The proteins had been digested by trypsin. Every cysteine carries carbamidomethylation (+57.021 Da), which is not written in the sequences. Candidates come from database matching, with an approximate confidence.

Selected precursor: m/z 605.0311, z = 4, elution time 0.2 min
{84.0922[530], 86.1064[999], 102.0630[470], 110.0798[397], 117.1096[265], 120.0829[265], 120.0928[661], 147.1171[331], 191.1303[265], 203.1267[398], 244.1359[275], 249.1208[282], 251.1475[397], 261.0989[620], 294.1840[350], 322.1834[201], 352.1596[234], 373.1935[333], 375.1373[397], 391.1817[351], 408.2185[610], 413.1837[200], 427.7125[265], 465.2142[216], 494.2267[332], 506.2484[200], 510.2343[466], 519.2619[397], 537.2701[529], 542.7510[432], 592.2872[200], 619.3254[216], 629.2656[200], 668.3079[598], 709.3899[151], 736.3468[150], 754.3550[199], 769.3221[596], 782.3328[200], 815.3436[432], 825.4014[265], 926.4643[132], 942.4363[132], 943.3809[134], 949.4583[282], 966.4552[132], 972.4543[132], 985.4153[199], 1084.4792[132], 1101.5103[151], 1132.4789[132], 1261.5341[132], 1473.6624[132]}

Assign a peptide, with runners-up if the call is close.
VCKDEHLMAFELEFMENFK
Certainty: 0.99

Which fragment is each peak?
147.1171,y1 +K
294.1840,y2 +F
408.2185,y3 +N
537.2701,y4 +E
668.3079,y5 +M
815.3436,y6 +F
769.3221,b6
1084.4792,b9 +LMA
542.7510,b9(2+)
1473.6624,b12 +FEL
519.2619,y4-H2O
949.4583,y15-NH3(2+)
375.1373,internal-MEN
510.2343,internal-KDEH
120.0829,immonium F

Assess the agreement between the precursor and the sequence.
The m/z should be 605.0298 in theory, so the error is +2.1 ppm.

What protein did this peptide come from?
Flagellar motor protein (BB413_06225, A0A024C633, Helicobacter pylori), residues 151 to 169 (shared; other genes: 18).

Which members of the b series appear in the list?
b6, b9 and b12.

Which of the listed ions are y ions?
y1, y2, y3, y4, y5 and y6.